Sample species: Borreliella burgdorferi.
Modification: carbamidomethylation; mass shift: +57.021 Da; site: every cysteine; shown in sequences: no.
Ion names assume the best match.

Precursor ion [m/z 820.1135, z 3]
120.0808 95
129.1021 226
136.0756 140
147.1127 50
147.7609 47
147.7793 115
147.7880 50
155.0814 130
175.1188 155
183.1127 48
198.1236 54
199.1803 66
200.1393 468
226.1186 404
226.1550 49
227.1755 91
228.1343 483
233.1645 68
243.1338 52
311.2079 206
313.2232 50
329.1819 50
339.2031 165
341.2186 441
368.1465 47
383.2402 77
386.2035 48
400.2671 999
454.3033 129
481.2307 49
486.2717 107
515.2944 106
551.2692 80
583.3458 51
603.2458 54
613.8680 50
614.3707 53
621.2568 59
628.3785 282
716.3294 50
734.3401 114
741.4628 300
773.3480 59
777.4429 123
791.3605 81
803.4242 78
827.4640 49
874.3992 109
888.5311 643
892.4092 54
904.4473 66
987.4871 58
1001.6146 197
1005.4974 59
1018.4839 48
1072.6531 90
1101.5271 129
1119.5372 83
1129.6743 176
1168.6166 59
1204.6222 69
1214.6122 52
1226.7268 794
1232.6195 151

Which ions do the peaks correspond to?
mz,ion
175.1188,y1 +R
400.2671,y3 +PK
515.2944,y4 +D
628.3785,y5 +I
741.4628,y6 +I
888.5311,y7 +F
1001.6146,y8 +I
1072.6531,y9 +A
1129.6743,y10 +G
1226.7268,y11 +P
613.8680,y11++
228.1343,b2 +NL
329.1819,b3 +T
386.2035,b4 +G
1018.4839,b9
1119.5372,b10 +T
1232.6195,b11 +L
383.2402,y3-NH3
1101.5271,b10-H2O
551.2692,b10-H2O++
1168.6166,b11-CH4SO
1214.6122,b11-H2O
200.1393,a2
1204.6222,a11
155.0814,internal PG
199.1803,internal II-CO
226.1186,internal PGA
226.1550,internal PK
227.1755,internal II
339.2031,internal LPGA
486.2717,internal PGAIF
120.0808,imm(F)
614.3707,y11++ M+1

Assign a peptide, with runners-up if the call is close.
NLTGIKDM(ox)ETLPGAIFIIDPKR
Probability correct: 0.90

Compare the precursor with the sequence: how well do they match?
The calculated m/z equals 820.1173; accordingly, the error equals -4.7 ppm.

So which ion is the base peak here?
At m/z 400.2671 the ion is y3, which denotes the last 3 residues (PKR), charge 1+.